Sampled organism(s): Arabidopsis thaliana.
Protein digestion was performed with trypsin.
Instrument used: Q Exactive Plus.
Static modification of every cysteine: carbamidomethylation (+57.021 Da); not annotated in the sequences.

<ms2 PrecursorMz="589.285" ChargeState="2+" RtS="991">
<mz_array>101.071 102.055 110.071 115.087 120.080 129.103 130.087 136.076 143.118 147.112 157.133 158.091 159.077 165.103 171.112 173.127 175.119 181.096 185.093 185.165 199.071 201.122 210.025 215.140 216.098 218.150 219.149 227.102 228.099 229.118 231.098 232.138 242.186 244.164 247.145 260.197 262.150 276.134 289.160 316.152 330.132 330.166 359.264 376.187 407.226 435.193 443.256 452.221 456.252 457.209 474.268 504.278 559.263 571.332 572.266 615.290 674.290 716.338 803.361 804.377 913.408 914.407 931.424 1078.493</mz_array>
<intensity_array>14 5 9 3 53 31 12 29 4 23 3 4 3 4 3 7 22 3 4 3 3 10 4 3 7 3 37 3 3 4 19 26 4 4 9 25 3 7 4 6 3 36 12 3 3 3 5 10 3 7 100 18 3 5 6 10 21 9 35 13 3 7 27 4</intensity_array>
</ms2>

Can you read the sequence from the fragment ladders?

Converting the precursor at m/z 589.285 (2+) to neutral mass gives 1176.555 Da.

y-ion ladder, read starting at the C-terminus, from H2O plus a proton (19.018):
y1 175.119: +156.101 = R
y2 289.160: +114.041 = N
y3 452.221: +163.061 = Y
y4 615.290: +163.069 = Y
y5 716.338: +101.048 = T
y6 803.361: +87.023 = S
y7 931.424: +128.063 = Q
y8 1078.493: +147.069 = F
Delta mass, final y ion to intact peptide (MH+): 99.07 = V

The assignment is VFQSTYYNR, and calculation gives its mass as 1176.556 Da.

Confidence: 0.99
Peak annotations: {"y1+": 175.119, "y2+": 289.160, "y3+": 452.221, "y4+": 615.290, "y5+": 716.338, "y6+": 803.361, "y7+": 931.424, "y8+": 1078.493, "b2+": 247.145, "y1-NH3+": 158.091, "y3-NH3+": 435.193, "y7-H2O+": 913.408, "y7-NH3+": 914.407, "y7-H2O++": 457.209, "a2+": 219.149, "Imm-Q": 101.071, "Imm-F": 120.080, "Imm-Y": 136.076}